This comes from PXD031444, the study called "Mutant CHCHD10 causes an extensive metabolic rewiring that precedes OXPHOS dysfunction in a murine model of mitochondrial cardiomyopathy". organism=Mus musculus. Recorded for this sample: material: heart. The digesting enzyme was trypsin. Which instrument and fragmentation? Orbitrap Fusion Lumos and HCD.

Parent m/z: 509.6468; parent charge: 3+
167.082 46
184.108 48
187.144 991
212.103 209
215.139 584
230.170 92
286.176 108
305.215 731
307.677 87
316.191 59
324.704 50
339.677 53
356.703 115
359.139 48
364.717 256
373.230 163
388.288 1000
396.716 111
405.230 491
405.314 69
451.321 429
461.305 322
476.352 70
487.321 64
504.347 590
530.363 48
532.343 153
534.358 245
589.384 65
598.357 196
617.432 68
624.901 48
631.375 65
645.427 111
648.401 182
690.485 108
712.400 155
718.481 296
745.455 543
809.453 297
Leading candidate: TLAK(tmtpro)PNM(ox)K(tmtpro)
Reliability: 99%
Formula: C55[13C]14H121N13[15N]4O18S
Precursor mass error: +2.5 ppm
From protein: Trifunctional enzyme subunit beta, mitochondrial (Hadhb, Q99JY0)
Position in protein: 46-53
Protein's organism: Mus musculus
Precursor neutral mass: 1525.919 Da
Peak labels:
y1 451.321
y2 598.357
y3 712.400
y3²⁺ 356.703
y4 809.453
y4²⁺ 405.230
b2 215.139
b3 286.176
b4 718.481
y2-CH4SO 534.358
y3-CH4SO 648.401
y3-CH4SO²⁺ 324.704
y4-CH4SO 745.455
y4-CH4SO²⁺ 373.230
y4-NH3²⁺ 396.716
a2 187.144
a4 690.485
internal PN-CO 184.108
internal PN 212.103
internal PNM(ox) 359.139
internal AK(tmtpro)-CO 476.352
internal AK(tmtpro) 504.347
internal K(tmtpro)P 530.363
internal LAK(tmtpro) 617.432
tag ion 305.215